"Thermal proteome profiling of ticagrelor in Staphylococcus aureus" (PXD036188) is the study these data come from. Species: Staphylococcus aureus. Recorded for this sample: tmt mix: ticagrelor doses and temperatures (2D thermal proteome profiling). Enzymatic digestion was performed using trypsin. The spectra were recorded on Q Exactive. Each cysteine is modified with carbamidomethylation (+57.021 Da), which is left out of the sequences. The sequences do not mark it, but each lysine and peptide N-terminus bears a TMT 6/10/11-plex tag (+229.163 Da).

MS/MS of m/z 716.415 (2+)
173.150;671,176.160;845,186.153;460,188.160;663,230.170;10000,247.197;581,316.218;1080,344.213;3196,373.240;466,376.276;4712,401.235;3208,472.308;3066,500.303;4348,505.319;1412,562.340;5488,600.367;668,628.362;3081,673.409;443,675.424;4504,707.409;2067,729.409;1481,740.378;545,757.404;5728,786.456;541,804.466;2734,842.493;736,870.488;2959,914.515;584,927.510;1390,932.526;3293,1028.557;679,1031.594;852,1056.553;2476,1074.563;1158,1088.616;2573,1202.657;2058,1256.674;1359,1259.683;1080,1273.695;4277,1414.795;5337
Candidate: NGVQELGEK
Confidence: very high
PTMs: only the fixed ones | Elemental formula: C56[13C]8H108N14[15N]2O20 | Monoisotopic mass: 1430.8135 Da | Intensity explained: 80% | Measured neutral mass: 1430.815 Da | Order not shown by the fragments: none
Marked peaks: 230.170 -> cleaved tag, 316.218 -> a1, 344.213 -> b1, 373.240 -> a2, 376.276 -> y1, 401.235 -> b2, 472.308 -> a3, 500.303 -> b3, 505.319 -> y2, 562.340 -> y3, 600.367 -> a4, 628.362 -> b4, 675.424 -> y4, 707.409 -> p-H2O^2+, 729.409 -> a5, 740.378 -> b5-NH3, 757.404 -> b5, 786.456 -> y5-H2O, 804.466 -> y5, 842.493 -> a6, 870.488 -> b6, 914.515 -> y6-H2O, 927.510 -> b7, 932.526 -> y6, 1028.557 -> a8, 1031.594 -> y7, 1056.553 -> b8, 1088.616 -> y8